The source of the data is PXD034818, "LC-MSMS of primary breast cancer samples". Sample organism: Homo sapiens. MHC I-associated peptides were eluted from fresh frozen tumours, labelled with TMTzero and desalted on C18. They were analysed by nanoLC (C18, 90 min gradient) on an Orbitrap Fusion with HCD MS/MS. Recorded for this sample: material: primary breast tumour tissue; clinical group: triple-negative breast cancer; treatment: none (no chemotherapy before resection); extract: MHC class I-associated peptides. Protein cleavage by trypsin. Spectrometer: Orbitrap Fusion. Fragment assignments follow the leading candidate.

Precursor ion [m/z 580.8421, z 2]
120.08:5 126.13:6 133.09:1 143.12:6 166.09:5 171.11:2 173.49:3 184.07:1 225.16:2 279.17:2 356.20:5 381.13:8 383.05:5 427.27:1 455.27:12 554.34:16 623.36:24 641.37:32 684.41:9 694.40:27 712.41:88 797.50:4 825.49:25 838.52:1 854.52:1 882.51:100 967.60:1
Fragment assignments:
Imm-F	120.08
internal GI-CO	143.12
y1+	166.09
internal GI	171.11
y2+	279.17
b5+	554.34
b6-H2O+	623.36
b6+	641.37
a7+	684.41
b7-H2O+	694.40
b7+	712.41
a9+	854.52
b9+	882.51
Peptide candidates:
1. NNIVLSAGILF - 0.80
Observed mass: 1159.670 Da